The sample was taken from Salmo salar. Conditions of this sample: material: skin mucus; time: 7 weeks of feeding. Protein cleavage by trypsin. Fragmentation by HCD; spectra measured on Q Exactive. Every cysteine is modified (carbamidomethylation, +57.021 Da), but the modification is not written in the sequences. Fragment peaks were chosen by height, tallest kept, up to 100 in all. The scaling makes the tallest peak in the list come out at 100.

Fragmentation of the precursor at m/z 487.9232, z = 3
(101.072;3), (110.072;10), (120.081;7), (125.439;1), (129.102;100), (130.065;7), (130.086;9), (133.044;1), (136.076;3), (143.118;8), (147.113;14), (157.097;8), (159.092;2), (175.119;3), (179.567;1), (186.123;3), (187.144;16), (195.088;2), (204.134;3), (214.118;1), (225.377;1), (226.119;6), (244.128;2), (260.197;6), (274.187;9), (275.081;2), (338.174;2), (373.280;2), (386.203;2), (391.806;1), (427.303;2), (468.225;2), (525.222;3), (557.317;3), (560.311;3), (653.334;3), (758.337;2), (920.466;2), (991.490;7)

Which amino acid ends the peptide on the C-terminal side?
Lysine, i.e. K.

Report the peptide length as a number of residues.
Peptide length = 13 residues.

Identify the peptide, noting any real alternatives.
GVADKACNCLLLK, near certain

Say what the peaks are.
- 147.113: y1
- 260.197: y2
- 373.280: y3
- 187.144: y3++
- 920.466: y7
- 991.490: y8
- 560.311: y9++
- 653.334: y11++
- 157.097: b2
- 130.086: y1-NH3
- 129.102: a2
- 244.128: int DK
- 275.081: int CN
- 386.203: int ADKA
- 133.044: imm(C(cam))